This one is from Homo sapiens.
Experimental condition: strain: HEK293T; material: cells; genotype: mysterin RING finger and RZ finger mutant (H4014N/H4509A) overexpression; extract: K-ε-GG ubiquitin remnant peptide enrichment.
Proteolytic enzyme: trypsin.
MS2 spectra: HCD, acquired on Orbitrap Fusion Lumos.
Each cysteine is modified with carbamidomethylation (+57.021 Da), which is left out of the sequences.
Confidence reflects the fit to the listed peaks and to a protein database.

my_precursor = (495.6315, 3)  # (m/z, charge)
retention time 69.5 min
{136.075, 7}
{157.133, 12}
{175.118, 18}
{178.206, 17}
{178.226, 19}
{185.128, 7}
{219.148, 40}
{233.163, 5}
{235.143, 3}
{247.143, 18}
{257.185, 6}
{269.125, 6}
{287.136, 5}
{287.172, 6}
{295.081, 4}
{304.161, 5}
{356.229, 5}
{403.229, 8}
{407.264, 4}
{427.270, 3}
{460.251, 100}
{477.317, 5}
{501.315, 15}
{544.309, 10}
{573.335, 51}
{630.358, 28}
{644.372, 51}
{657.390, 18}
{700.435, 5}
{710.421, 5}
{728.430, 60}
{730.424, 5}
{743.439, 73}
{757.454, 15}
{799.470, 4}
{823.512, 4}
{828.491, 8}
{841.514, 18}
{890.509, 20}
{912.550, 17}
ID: K(gg)LSTIALALGVER, probability 0.99
Calculated monoisotopic mass: 1483.8722 Da; Mass error: +0.3 ppm; Matched intensity: 60%; Backbone bonds with an ion: 10 of 12; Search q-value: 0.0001; Neutral mass: 1483.873 Da; Stretches of unproven order: K1-L2, S3-T4
Peak identities: y1 +R at 175.118, y2 +E at 304.161, y3 +V at 403.229, y4 +G at 460.251, y5 +L at 573.335, y5²⁺ at 287.172, y6 +A at 644.372, y7 +L at 757.454, y8 +A at 828.491, b2 +K(gg)L at 356.229, b4 +ST at 544.309, b5 +I at 657.390, b6 +A at 728.430, b7 +L at 841.514, b8 +A at 912.550, y2-NH3 at 287.136, b6-H2O at 710.421, a6 at 700.435, internal-IA-CO at 157.133, internal-IA at 185.128
Likely co-fragmented peptide: VFLENVIR (2+), giving b2 at 247.143, y4 at 501.315, y5 at 630.358, y6 at 743.439, y7 at 890.509